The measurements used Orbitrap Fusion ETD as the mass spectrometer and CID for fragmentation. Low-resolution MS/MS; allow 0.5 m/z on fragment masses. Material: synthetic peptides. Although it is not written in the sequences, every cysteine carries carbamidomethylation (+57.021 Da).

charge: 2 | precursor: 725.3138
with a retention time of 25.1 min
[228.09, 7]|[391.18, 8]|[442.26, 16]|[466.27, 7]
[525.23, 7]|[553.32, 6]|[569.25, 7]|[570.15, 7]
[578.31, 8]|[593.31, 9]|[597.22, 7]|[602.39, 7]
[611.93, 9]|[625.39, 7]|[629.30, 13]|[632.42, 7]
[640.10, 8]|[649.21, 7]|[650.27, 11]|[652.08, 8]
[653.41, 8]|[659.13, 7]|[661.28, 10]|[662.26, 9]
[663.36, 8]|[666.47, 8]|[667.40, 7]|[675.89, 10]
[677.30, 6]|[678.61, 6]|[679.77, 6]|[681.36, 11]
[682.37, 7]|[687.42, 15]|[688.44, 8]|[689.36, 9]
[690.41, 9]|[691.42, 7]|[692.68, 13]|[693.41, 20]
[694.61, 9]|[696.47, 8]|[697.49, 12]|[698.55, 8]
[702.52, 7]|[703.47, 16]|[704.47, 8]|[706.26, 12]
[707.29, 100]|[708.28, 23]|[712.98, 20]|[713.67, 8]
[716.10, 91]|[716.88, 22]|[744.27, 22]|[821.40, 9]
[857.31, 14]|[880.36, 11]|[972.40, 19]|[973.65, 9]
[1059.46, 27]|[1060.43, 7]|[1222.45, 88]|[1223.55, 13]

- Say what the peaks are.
  466.27 is y4+, 629.30 is y5+ +Y, 744.27 is y6+ +D, 857.31 is y7+ +I, 972.40 is y8+ +D, 1059.46 is y9+ +S, 1222.45 is y10+ +Y, 611.93 is y10++, 675.89 is y11++ +Q, 228.09 is b2+ +VQ, 391.18 is b3+ +Y, 593.31 is b5+ +SD, 706.26 is b6+ +I, 821.40 is b7+ +D, 689.36 is b6-NH3+, 716.10 is parent-H2O++, 1060.43 is y9+ isotope, 1223.55 is y10+ isotope

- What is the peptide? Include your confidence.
  #1 VQYSDIDYM[Oxidation]DGK, confident

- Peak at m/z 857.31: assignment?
  The ion at m/z 857.31 is y7+, corresponding to the last 7 residues (IDYMDGK), charge 1+.

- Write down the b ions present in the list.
  b2, b3, b5, b6 and b7.